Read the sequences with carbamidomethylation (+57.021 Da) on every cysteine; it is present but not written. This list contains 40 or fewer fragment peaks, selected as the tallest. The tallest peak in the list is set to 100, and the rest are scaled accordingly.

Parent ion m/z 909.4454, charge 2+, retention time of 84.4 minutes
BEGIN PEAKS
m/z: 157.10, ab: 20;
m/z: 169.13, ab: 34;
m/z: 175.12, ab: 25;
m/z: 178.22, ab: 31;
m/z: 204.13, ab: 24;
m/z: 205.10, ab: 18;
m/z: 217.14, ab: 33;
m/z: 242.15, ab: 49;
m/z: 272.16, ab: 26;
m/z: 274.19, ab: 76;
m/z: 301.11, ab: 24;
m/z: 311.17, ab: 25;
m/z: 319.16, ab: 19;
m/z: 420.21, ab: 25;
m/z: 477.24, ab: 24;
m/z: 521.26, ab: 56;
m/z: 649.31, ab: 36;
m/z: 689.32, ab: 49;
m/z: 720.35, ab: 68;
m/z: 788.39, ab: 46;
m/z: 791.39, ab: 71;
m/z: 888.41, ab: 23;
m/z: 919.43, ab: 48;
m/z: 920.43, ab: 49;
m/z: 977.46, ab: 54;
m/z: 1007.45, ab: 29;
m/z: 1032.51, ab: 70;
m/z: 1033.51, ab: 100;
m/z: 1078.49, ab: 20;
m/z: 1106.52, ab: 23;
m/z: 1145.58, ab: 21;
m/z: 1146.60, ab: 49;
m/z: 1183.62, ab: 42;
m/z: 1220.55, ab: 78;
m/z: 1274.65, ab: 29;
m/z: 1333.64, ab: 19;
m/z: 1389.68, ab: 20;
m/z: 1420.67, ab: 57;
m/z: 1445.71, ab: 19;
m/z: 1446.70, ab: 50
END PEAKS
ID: LMQGDQILMVNGEDVR
Match confidence: secure
Modifications: none; Elemental formula: C75H128N22O26S2; Mass error: -2.7 ppm; Share of listed intensity explained: 29%; Bond coverage: 8 of 15; Protein: Multiple PDZ domain protein (MPDZ, O75970); Location: 1766-1781; Observed mass: 1816.876 Da
Explained peaks:
ion	m/z
y2	274.19
y9	1032.51
y6	689.32
y8 M+1	920.43
y8	919.43
y7	788.39
a2	217.14
y1	175.12
int. QGD	301.11
y10	1145.58
y13	1445.71
Apparently also in the isolation window: SALQSINEWAAQTTDGK/2 at m/z 910.44, with y2 204.13, b3 272.16, y3 319.16, y4 420.21, y5 521.26, y6 649.31, y7 720.35, y8 791.39, y9 977.46, y11 1220.55, y12 1333.64, y13 1420.67

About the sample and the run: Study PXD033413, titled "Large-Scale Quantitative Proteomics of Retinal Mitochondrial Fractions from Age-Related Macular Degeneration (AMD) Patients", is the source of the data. Sample organism: Homo sapiens. Recorded for this sample: material: retinal pigment epithelium, organelle-enriched fraction; clinical group: no AMD (Minnesota Grading System stage 1). Proteins were digested with trypsin. The spectra were recorded on Orbitrap Fusion Lumos.